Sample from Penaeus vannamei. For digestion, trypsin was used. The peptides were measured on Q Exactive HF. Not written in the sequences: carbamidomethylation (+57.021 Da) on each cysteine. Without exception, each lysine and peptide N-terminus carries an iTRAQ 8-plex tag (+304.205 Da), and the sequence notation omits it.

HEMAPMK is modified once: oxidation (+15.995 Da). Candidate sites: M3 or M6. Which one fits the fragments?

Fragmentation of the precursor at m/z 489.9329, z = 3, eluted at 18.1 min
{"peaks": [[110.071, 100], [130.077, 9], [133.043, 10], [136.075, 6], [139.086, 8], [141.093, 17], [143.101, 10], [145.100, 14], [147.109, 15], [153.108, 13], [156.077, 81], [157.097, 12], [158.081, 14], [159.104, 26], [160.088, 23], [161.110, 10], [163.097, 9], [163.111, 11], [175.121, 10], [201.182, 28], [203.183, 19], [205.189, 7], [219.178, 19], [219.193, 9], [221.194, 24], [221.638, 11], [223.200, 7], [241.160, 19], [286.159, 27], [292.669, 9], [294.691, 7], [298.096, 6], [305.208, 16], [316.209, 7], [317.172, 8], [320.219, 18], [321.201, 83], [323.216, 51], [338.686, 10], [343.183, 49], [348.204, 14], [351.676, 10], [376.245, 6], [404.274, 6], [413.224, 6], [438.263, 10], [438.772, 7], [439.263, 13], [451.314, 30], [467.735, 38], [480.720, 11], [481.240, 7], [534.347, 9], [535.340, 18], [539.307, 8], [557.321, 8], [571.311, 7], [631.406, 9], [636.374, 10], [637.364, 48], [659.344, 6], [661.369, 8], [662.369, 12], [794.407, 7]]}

Modification site M6, peptide HEMAPM[Oxidation]K. Take y3++ at 348.204 and b3++ at 351.676: this evidence fits M6 and not M3.

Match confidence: 90%
Ion assignments: 110.071 imm(H), 221.638 b1++, 286.159 b2++, 305.208 cleaved tag, 348.204 y3++, 351.676 b3++, 451.314 y1, 534.347 y2-CH4SO, 571.311 b2, 631.406 y3-CH4SO